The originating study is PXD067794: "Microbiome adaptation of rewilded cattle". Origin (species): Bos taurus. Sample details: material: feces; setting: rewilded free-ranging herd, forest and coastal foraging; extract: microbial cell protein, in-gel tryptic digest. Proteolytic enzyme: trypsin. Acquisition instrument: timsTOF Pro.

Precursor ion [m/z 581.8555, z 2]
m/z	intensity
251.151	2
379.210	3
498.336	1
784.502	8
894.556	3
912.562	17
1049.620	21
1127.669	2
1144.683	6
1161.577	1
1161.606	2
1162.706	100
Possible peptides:
* IHQGTKPILR (confidence 90%)
PTMs: none
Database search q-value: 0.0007
Source protein: Calcium-activated chloride channel regulator 1 (CLCA1, F1MGZ5)
Order not shown by the fragments: G4-K6, P7-R10
What each peak is:
* 498.336 = y4
* 784.502 = y7
* 912.562 = y8
* 1049.620 = y9
* 251.151 = b2
* 379.210 = b3
* 894.556 = y8-H2O
* 1162.706 = precursor